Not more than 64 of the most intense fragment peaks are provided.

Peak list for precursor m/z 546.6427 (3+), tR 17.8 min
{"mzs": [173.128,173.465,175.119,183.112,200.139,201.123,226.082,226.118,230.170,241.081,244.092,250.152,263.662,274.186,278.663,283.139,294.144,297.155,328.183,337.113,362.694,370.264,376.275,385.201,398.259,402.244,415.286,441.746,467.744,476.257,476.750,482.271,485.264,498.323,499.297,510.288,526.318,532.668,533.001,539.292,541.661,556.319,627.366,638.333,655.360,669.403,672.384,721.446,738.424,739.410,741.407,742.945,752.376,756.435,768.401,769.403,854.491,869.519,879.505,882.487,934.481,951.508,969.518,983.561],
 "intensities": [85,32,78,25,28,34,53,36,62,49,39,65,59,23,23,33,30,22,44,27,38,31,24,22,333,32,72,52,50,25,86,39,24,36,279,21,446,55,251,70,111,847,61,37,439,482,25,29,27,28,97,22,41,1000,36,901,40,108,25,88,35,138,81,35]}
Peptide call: [TMT6plex]-PAQENISLGPQVR [99%]
Modified residues: a TMT 6/10/11-plex tag on the N-terminus | Calculated mass: 1636.9100 Da | Error: -2.2 ppm | Intensity explained: 83% | Bonds covered: 11 of 12 | Protein's organism: Chaetomium thermophilum | Precursor neutral mass: 1636.906 Da
Fragment assignments: y1 +R at 175.12 | y2 +V at 274.19 | y3 +Q at 402.24 | y4 +P at 499.30 | y4++ at 250.15 | y5 +G at 556.32 | y5++ at 278.66 | y6 +L at 669.40 | y7 +S at 756.44 | y8 +I at 869.52 | y9 +N at 983.56 | b2 +[TMT6plex]-PA at 398.26 | b3 +Q at 526.32 | b4 +E at 655.36 | b5 +N at 769.40 | b6 +I at 882.49 | b7 +S at 969.52 | y4-NH3 at 482.27 | y5-NH3 at 539.29 | y7-H2O at 738.42 | y7-NH3 at 739.41 | b4-NH3 at 638.33 | b5-NH3 at 752.38 | b7-H2O at 951.51 | a2 at 370.26 | a3 at 498.32 | a4 at 627.37 | a5 at 741.41 | a6 at 854.49 | IS-CO internal at 173.13 | IS-H2O internal at 183.11 | IS internal at 201.12 | EN-H2O internal at 226.08 | PQ internal at 226.12 | EN internal at 244.09 | GPQ internal at 283.14 | tag ion at 230.17

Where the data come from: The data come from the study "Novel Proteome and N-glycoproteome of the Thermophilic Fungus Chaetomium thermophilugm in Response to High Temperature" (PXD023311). Derived from Thermochaetoides thermophila. The sample: strain: CGMCC 3.17990; material: mycelium; medium: CCM medium; time: 3 days growth; temperature: 30, 50 and 55 °C mixed in one TMT set; fraction: 4. Digestion enzyme: trypsin. Run on Q Exactive Plus, fragmented with HCD.